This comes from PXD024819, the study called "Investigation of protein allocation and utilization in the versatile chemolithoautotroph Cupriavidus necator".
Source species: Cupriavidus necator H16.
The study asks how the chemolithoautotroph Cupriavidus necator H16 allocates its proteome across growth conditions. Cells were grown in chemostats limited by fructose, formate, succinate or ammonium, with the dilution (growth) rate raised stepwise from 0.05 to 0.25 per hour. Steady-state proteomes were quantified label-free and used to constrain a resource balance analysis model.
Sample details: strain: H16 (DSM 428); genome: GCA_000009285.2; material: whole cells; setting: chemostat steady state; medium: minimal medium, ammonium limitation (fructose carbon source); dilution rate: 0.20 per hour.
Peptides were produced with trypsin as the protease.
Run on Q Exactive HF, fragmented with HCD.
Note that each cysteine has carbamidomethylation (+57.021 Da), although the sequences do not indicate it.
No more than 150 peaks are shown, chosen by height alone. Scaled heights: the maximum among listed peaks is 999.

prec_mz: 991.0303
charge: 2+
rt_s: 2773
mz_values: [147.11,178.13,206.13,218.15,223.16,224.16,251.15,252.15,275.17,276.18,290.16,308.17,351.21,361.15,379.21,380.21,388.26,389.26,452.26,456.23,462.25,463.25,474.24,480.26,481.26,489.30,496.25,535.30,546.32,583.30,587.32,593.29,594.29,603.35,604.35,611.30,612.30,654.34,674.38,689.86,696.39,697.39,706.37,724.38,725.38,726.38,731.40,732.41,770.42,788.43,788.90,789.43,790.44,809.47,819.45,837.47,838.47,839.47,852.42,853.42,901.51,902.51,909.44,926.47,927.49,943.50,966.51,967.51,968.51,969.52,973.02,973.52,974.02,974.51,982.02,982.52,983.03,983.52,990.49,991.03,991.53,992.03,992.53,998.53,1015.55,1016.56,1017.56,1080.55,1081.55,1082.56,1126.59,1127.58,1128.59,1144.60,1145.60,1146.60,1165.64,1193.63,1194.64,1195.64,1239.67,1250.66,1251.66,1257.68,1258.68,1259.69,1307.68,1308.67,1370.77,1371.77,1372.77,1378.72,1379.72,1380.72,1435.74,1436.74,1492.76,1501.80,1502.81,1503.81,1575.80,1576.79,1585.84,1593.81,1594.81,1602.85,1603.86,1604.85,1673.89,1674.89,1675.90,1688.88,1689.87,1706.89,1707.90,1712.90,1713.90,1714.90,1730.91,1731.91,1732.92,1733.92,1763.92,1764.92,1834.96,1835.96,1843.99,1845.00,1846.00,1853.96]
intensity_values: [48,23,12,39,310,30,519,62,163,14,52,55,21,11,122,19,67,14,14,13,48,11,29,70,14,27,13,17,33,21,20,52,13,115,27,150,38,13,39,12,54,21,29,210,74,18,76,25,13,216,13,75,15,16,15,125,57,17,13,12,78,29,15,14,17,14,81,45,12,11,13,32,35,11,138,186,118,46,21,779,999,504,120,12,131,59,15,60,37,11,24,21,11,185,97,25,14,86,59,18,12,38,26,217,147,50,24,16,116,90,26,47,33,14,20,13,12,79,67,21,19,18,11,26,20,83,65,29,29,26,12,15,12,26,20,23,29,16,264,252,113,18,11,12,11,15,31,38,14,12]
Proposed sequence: HLGATMIIENLGGAGGTIGAK (prob. 0.99)
Formula: C85H145N25O27S | Precursor mass error: -0.1 ppm | Explained intensity: 97% | Bonds covered: 20 of 20 | Protein match: Probable extra-cytoplasmic solute receptor (H16_A0198, Q0KF71) | Taxon: Cupriavidus necator | Precursor neutral mass: 1980.046 Da | Residues the ladder does not order: none
Fragment ions:
147.11	y1
218.15	y2
223.16	a2
224.16	a2 isotope
251.15	b2
252.15	b2 isotope
275.17	y3
276.18	y3 isotope
290.16	b3-H2O
308.17	b3
351.21	a4
361.15	internal-GATM
379.21	b4
380.21	b4 isotope
388.26	y4
389.26	y4 isotope
452.26	a5
462.25	b5-H2O
463.25	b5-H2O isotope
480.26	b5
481.26	b5 isotope
489.30	y5
546.32	y6
583.30	a6
593.29	b6-H2O
594.29	b6-H2O isotope
603.35	y7
604.35	y7 isotope
611.30	b6
612.30	b6 isotope
654.34	b13^2
674.38	y8
689.86	b14^2
696.39	a7
697.39	a7 isotope
706.37	b7-H2O
724.38	b7
725.38	b7 isotope
726.38	b7 2nd isotope
731.40	y9
732.41	y9 isotope
770.42	y10-H2O
788.43	y10
788.90	b17-NH3^2
789.43	y10 isotope
790.44	y10 2nd isotope
809.47	a8
819.45	b8-H2O
837.47	b8
838.47	b8 isotope
839.47	b8 2nd isotope
901.51	y11
902.51	y11 isotope
966.51	b9
967.51	b9 isotope
968.51	b9 2nd isotope
969.52	b9 3rd isotope
982.02	prec-H2O^2
982.52	prec-NH3^2
983.03	prec-NH3^2 isotope
983.52	prec-NH3^2 2nd isotope
991.03	prec^2
991.53	prec^2 isotope
992.03	prec^2 2nd isotope
992.53	prec^2 3rd isotope
998.53	y12-NH3
1015.55	y12
1016.56	y12 isotope
1017.56	y12 2nd isotope
1080.55	b10
1081.55	b10 isotope
1082.56	b10 2nd isotope
1126.59	y13-H2O
1127.58	y13-H2O isotope
1128.59	y13-H2O 2nd isotope
1144.60	y13
1145.60	y13 isotope
1146.60	y13 2nd isotope
1165.64	a11
1193.63	b11
1194.64	b11 isotope
1195.64	b11 2nd isotope
1239.67	y14-H2O
1250.66	b12
1251.66	b12 isotope
1257.68	y14
1258.68	y14 isotope
1259.69	y14 2nd isotope
1307.68	b13
1308.67	b13 isotope
1370.77	y15
1371.77	y15 isotope
1372.77	y15 2nd isotope
1378.72	b14
1379.72	b14 isotope
1380.72	b14 2nd isotope
1435.74	b15
1436.74	b15 isotope
1492.76	b16
1501.80	y16
1502.81	y16 isotope
1503.81	y16 2nd isotope
1575.80	b17-H2O
1576.79	b17-H2O isotope
1593.81	b17
1594.81	b17 isotope
1602.85	y17
1603.86	y17 isotope
1604.85	y17 2nd isotope
1673.89	y18
1674.89	y18 isotope
1675.90	y18 2nd isotope
1688.88	b18-H2O
1689.87	b18-H2O isotope
1706.89	b18
1707.90	b18 isotope
1712.90	y19-H2O
1713.90	y19-NH3
1714.90	y19-NH3 isotope
1730.91	y19
1731.91	y19 isotope
1732.92	y19 2nd isotope
1733.92	y19 3rd isotope
1763.92	b19
1764.92	b19 isotope
1834.96	b20
1835.96	b20 isotope
1843.99	y20
1845.00	y20 isotope
1846.00	y20 2nd isotope